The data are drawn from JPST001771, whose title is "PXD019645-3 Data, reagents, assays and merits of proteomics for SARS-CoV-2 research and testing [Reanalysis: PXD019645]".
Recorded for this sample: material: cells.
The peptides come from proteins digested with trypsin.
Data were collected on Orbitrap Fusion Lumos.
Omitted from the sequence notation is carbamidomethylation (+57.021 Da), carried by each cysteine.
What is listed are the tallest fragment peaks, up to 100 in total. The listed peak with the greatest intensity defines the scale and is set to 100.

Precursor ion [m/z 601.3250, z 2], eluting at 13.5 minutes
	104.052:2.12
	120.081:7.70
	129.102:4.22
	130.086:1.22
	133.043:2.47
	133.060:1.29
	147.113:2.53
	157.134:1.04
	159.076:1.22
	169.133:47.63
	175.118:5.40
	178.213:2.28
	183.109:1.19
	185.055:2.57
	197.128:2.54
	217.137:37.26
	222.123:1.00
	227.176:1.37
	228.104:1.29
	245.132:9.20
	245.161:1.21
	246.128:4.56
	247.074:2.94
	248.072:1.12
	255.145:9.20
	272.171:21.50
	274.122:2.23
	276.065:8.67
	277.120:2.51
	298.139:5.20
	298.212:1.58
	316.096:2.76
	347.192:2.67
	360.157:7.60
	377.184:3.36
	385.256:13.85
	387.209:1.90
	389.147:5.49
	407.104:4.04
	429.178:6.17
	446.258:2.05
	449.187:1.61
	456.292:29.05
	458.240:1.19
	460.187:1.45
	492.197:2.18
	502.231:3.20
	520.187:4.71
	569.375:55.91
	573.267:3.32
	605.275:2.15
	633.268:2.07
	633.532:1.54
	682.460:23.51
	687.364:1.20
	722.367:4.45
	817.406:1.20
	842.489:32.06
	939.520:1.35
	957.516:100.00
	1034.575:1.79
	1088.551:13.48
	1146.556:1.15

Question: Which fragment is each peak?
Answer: 175.12 (y1), 272.17 (y2), 385.26 (y3), 456.29 (y4), 569.38 (y5), 682.46 (y6), 842.49 (y7), 957.52 (y8), 1088.55 (y9), 245.13 (b2), 360.16 (b3), 520.19 (b4), 633.27 (b5), 255.15 (y2-NH3), 217.14 (a2), 492.20 (a4), 605.28 (a5), 227.18 (internal IL), 246.13 (internal CI-CO), 247.07 (internal MD), 248.07 (internal DC-CO), 274.12 (internal CI), 276.07 (internal DC), 298.21 (internal ILA), 389.15 (internal DCI), 407.10 (internal MDC), 458.24 (internal CILA), 502.23 (internal DCIL), 104.05 (imm. M), 133.04 (imm. C(cam))

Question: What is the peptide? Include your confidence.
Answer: LMDCILALPR
Probability correct: 0.99

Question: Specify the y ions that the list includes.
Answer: y1, y2, y3, y4, y5, y6, y7, y8 and y9.

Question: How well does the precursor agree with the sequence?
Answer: Since the calculated m/z is 601.3252, the error works out to -0.4 ppm.